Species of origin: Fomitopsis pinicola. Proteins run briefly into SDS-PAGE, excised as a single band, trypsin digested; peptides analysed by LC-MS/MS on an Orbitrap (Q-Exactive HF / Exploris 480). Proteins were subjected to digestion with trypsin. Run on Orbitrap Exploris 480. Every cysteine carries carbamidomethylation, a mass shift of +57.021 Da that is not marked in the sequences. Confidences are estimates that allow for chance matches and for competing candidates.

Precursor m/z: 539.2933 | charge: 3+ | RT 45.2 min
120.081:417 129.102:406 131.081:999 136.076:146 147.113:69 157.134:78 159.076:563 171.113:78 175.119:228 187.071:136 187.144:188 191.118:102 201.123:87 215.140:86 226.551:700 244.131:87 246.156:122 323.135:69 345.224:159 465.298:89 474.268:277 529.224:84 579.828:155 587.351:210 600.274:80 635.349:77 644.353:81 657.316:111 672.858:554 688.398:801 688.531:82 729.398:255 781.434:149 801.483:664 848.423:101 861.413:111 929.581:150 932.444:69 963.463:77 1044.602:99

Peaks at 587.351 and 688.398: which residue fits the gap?
The step is 101.047; threonine (T) has residue mass 101.048 and matches it.

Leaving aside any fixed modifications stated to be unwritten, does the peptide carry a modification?
No modification to report.

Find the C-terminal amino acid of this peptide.
Arginine, i.e. R.

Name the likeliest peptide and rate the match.
SALGENDKITLEVAR
Conf.: very strong, 99%

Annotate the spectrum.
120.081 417 unknown
129.102 406 unknown
131.081 999 a2
136.076 146 unknown
147.113 69 unknown
157.134 78 unknown
159.076 563 b2
171.113 78 int(LG)
175.119 228 y1
187.071 136 int(GE)
187.144 188 int(IT-28)
191.118 102 unknown
201.123 87 unknown
215.140 86 int(IT)
226.551 700 unknown
244.131 87 int(DK)
246.156 122 y2
323.135 69 unknown
345.224 159 y3
465.298 89 y8(2+)
474.268 277 y4
529.224 84 unknown
579.828 155 y10(2+)
587.351 210 y5
600.274 80 unknown
635.349 77 y11-18(2+)
644.353 81 y11(2+)
657.316 111 unknown
672.858 554 y12(2+)
688.398 801 y6
688.531 82 unknown
729.398 255 y13(2+)
781.434 149 unknown
801.483 664 y7
848.423 101 unknown
861.413 111 unknown
929.581 150 y8
932.444 69 unknown
963.463 77 unknown
1044.602 99 y9

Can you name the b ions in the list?
b2.

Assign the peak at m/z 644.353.
The signal at m/z 644.353 is annotated y11(2+): the last 11 residues (ENDKITLEVAR), charge 2+.